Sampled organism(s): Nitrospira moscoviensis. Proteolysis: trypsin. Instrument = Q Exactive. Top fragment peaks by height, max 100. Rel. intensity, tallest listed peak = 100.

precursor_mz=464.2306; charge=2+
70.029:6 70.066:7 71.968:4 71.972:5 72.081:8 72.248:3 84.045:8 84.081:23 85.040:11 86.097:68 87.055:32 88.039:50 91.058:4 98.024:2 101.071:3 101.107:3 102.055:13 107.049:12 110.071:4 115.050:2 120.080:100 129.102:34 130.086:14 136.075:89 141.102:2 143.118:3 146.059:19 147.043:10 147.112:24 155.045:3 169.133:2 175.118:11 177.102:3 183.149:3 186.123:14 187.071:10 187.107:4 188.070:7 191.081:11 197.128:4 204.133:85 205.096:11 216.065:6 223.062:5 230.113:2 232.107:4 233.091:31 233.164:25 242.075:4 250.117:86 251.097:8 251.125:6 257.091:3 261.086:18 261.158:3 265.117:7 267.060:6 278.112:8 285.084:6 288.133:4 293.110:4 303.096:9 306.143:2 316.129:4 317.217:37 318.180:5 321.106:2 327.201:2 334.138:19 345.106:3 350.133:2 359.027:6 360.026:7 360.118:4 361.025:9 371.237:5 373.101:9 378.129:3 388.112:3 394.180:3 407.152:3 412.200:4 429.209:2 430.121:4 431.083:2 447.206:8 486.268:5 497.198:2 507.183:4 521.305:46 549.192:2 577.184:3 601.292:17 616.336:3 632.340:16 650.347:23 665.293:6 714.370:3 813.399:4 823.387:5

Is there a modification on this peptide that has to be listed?
The answer is no.

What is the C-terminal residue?
Lysine, symbol K.

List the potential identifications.
1. NYEGFLGK, probability 99%

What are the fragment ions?
imm F at 120.080 | imm Y at 136.075 | a2 at 250.117 | y2 at 204.133 | imm L/I at 86.097 | y5 at 521.305 | y3 at 317.217 | y1-H2O at 129.102 | a1 at 87.055 | y1 at 147.112 | imm K-NH3 at 84.081 | y6 at 650.347 | int. EGF at 334.138 | b2-NH3 at 261.086 | y6-H2O at 632.340 | y1-NH3 at 130.086 | y2-H2O at 186.123 | imm E at 102.055 | int. GF at 205.096 | int. EG at 187.071 | imm E-H2O at 84.045 | b2 at 278.112 | int. YE-CO at 265.117 | int. GFL at 318.180 | int. EGF-H2O at 316.129 | y2-NH3 at 187.107 | int. YE at 293.110 | imm K at 101.107 | int. GF-CO at 177.102 | b3 at 407.152 | y5++ at 261.158 | int. YEGF at 497.198 | int. YEG at 350.133

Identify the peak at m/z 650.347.
m/z 650.347 is identified as y6, representing the last 6 residues (EGFLGK), charge 1+.